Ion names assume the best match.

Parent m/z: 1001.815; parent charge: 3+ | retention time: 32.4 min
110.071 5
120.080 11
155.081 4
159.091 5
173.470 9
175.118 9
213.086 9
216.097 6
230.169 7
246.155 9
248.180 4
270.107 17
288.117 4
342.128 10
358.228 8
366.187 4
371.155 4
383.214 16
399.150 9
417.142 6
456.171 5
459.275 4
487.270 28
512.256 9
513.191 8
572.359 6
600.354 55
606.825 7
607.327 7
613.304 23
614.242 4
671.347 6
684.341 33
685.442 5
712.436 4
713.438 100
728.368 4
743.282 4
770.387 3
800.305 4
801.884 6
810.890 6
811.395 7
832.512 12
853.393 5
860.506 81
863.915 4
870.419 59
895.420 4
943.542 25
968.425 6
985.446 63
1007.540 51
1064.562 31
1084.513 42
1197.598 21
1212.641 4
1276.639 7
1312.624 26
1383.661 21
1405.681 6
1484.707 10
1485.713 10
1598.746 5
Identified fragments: y1 +R (175.12); y2 +A (246.16); y3 +H (383.21); y4 +E (512.26); y5 +T (613.30); y6 +A (684.34); y7 +W (870.42); y8 +D (985.45); y9 +V (1084.51); y10 +L (1197.60); y11 +D (1312.62); y12 +A (1383.66); y13 +T (1484.71); y14 +N (1598.75); b1 +[+229.1629]-Q (358.23); b2 +E (487.27); b3 +I (600.35); b4 +L (713.44); b5 +F (860.51); b6 +M[+15.9949] (1007.54); b7 +G (1064.56); b9 +PD (1276.64); b10 +E (1405.68); y3-NH3 (366.19); y7-NH3 (853.39); y8-NH3 (968.43); b6-CH4SO (943.54); b9-CH4SO (1212.64); a2 (459.28); a3 (572.36); a4 (685.44); a5 (832.51); internal GP (155.08); internal PD (213.09); internal NT (216.10); internal GPD (270.11); internal TAD (288.12); internal PDE (342.13); internal GPDE (399.15); internal M[+15.9949]GPD (417.14); internal PDEN (456.17); immonium H (110.07); immonium F (120.08); immonium W (159.09); cleaved tag (230.17); y13 isotope (1485.71)
Sequences that fit: {"[+229.1629]-QEILFM[+15.9949]GPDENTADLVDWATEHAR": "almost certain, 99%"}
Elemental formula: C128[13C]4H200N33[15N]O44S; Calculated mass: 3002.4283 Da; Share of listed intensity explained: 91%; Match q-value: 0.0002; Neutral mass: 3002.423 Da

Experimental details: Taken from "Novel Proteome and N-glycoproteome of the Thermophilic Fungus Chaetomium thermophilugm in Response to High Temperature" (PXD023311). organism=Thermochaetoides thermophila. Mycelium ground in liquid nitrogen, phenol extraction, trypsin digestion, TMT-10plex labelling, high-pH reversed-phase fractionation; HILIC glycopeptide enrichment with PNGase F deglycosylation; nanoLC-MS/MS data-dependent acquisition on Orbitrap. Sample conditions: strain: CGMCC 3.17990; material: mycelium; medium: CCM medium; time: 3 days growth; temperature: 30, 50 and 55 °C mixed in one TMT set; fraction: 10. Enzymatic digestion was performed using trypsin. Spectra from Q Exactive Plus, fragmentation method HCD.